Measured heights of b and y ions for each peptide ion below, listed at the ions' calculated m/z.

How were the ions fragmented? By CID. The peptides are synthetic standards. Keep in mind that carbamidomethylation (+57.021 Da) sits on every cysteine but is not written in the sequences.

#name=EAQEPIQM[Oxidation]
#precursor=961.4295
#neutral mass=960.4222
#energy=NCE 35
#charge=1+
[294.112, 5] y2
[407.196, 1] y3
[458.188, 2] b4
[504.249, 100] y4
[633.291, 11] y5
[668.325, 10] b6
[761.350, 13] y6
[796.384, 36] b7

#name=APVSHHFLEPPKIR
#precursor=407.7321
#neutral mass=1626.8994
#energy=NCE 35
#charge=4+
[169.097, 6] b2
[305.705, 36] y5^2
[315.161, 2] b6^2
[379.557, 19] y9^3
[388.696, 2] b7^2
[425.244, 8] y10^3
[426.769, 4] y7^2
[454.254, 25] y11^3
[487.277, 100] y12^3
[500.303, 9] y8^2
[509.759, 15] b9^2
[513.351, 4] y4
[519.628, 57] y13^3
[568.832, 4] y9^2
[610.404, 4] y5
[680.878, 4] y11^2

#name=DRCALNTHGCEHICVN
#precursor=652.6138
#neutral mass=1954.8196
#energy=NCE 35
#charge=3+
[232.129, 15] y2
[392.160, 11] y3
[484.722, 34] b8^2
[503.203, 4] b4
[505.244, 6] y4
[513.233, 9] b9^2
[563.232, 6] y9^2
[593.248, 6] b10^2
[613.756, 6] y10^2
[616.287, 21] b5
[642.303, 4] y5
[657.769, 4] b11^2
[726.299, 100] b12^2
[727.319, 13] y12^2
[730.330, 9] b6
[782.841, 87] b13^2
[831.378, 11] b7
[842.853, 2] y14^2
[862.856, 40] b14^2
[912.390, 32] b15^2
[988.398, 13] y8

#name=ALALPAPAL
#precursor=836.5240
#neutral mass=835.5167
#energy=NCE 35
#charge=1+
[256.166, 2] b3
[300.192, 32] y3
[369.250, 6] b4
[371.229, 2] y4
[466.302, 3] b5
[468.282, 100] y5
[537.340, 47] b6
[581.366, 16] y6
[634.392, 4] b7
[652.403, 6] y7
[705.429, 24] b8

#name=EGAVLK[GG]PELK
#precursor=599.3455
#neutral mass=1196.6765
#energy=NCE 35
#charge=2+
[258.108, 9] b3
[260.197, 11] y2
[357.177, 11] b4
[364.719, 1] y5^2
[389.239, 2] y3
[421.261, 15] y6^2
[469.751, 1] b8^2
[470.261, 13] b5
[470.795, 17] y7^2
[486.292, 100] y4
[506.313, 6] y8^2
[526.293, 1] b9^2
[534.824, 7] y9^2
[712.399, 35] b6
[728.430, 69] y5
[809.452, 2] b7
[841.514, 62] y6
[938.494, 9] b8
[940.583, 13] y7
[1051.578, 6] b9

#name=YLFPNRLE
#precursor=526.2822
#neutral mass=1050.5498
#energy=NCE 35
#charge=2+
[261.145, 1] y2
[277.155, 48] b2
[314.674, 4] y5^2
[388.208, 61] y6^2
[424.223, 32] b3
[452.756, 4] b7^2
[531.289, 2] y4
[628.341, 100] y5
[775.410, 71] y6
[791.420, 2] b6
[888.494, 1] y7
[904.504, 3] b7